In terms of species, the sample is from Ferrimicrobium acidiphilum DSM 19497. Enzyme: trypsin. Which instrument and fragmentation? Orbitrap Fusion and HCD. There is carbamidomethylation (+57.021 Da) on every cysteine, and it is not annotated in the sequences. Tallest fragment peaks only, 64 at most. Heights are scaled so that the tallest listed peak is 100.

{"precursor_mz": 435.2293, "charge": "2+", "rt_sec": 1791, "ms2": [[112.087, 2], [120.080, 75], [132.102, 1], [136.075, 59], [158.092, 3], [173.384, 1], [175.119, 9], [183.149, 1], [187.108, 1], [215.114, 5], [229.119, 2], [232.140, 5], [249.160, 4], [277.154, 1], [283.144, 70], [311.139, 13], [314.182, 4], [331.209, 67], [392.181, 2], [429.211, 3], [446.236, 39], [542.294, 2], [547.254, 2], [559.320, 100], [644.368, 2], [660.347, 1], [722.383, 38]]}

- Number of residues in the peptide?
  7 residues.

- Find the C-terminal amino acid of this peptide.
  Arginine, written R.

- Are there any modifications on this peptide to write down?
  No modifications to list.

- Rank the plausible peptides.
  FYLDVGR (high)

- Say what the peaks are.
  {"112.087": "R-NH3 immonium", "120.080": "F immonium", "136.075": "Y immonium", "158.092": "y1-NH3", "175.119": "y1", "215.114": "y2-NH3", "229.119": "internal-LD", "232.140": "y2", "249.160": "internal-YL-CO", "277.154": "internal-YL", "283.144": "a2", "311.139": "b2", "314.182": "y3-NH3", "331.209": "y3", "392.181": "internal-YLD", "429.211": "y4-NH3", "446.236": "y4", "542.294": "y5-NH3", "559.320": "y5", "722.383": "y6"}

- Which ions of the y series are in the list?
  y1, y2, y3, y4, y5 and y6.